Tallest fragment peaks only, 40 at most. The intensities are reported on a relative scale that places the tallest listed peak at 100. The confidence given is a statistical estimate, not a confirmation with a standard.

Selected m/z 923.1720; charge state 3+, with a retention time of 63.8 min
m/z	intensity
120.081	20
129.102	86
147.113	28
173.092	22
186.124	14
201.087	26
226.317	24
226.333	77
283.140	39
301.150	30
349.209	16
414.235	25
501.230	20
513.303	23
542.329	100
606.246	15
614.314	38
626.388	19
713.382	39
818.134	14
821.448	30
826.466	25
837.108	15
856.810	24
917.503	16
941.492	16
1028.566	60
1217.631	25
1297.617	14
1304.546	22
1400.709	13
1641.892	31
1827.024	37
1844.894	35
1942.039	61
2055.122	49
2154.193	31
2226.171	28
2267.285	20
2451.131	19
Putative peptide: EAATAVAVLLWAM[Oxidation]VARAGGAGAGAAAGVLR
Certainty: 0.45
Precursor neutral mass: 2766.494 Da
Explained peaks:
173.092	a(2)
201.087	b(2)
614.314	b(7)
713.382	b(8)
826.466	b(9)
917.503	p-NH3 3+
1942.039	y(21)
2055.122	y(22)
2154.193	y(23)

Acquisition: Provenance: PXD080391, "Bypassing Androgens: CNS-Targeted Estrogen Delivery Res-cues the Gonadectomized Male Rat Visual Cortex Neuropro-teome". Sample source (organism): Rattus norvegicus. Experimental condition: strain: Brown Norway; material: visual cortex; treatment: orchiectomy. The digest was prepared with trypsin. The mass spectrometer was Orbitrap Exploris 480.